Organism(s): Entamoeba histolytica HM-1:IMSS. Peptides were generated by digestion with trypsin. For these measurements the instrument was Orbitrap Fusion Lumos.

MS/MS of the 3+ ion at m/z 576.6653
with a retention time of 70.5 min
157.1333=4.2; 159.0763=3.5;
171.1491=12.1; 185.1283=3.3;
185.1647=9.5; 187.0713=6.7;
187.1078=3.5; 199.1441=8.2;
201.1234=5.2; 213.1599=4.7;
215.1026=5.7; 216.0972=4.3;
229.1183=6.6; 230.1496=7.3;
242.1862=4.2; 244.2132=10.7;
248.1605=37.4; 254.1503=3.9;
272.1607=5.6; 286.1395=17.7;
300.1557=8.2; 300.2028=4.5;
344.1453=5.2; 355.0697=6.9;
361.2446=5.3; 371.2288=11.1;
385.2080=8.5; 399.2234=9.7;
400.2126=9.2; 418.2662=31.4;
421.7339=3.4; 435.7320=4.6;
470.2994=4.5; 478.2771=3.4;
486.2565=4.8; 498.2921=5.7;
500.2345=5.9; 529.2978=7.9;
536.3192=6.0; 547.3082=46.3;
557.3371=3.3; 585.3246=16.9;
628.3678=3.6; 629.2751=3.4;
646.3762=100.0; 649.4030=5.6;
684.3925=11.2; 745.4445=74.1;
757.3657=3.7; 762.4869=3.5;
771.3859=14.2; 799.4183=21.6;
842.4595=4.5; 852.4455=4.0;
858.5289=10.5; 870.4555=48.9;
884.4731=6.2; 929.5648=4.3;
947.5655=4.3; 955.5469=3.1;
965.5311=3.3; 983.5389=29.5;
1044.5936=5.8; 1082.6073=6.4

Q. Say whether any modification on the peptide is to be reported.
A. No, none to report.

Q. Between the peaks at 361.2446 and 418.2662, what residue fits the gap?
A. The step is 57.0216; glycine (G) has residue mass 57.0215 and matches it.

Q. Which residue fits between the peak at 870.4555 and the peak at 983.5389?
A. Between the peaks lies a gap of 113.0834, matching leucine or isoleucine (L/I), for which the residue mass is 113.0841.

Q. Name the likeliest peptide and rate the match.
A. LKEDVVDALVVEGITK - 99%

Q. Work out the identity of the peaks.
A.
248.1605 → y2
361.2446 → y3
418.2662 → y4
547.3082 → y5
646.3762 → y6
745.4445 → y7
858.5289 → y8
929.5648 → y9
1044.5936 → y10
242.1862 → b2
371.2288 → b3
486.2565 → b4
585.3246 → b5
684.3925 → b6
799.4183 → b7
400.2126 → b7^2
870.4555 → b8
435.7320 → b8^2
983.5389 → b9
1082.6073 → b10
230.1496 → y2-H2O
201.1234 → y4-NH3^2
529.2978 → y5-H2O
628.3678 → y6-H2O
852.4455 → b8-H2O
965.5311 → b9-H2O
842.4595 → a8
955.5469 → a9
157.1333 → internal AL-CO
159.0763 → internal DA-CO
171.1491 → internal VV-CO
185.1283 → internal AL
185.1647 → internal LV-CO
187.0713 → internal DA
187.1078 → internal DV-CO
199.1441 → internal VV
213.1599 → internal LV
215.1026 → internal DV
229.1183 → internal VE
254.1503 → internal GIT-H2O
272.1607 → internal GIT
286.1395 → internal VDA
300.1557 → internal DAL
344.1453 → internal EDV
385.2080 → internal VVDA
399.2234 → internal VDAL
Probable co-eluting peptide: TNNISDHNALLTIFR, 3+, precursor 576.97. Ions: b2 216.0972, y4 536.3192, y5 649.4030, y6 762.4869, y8 947.5655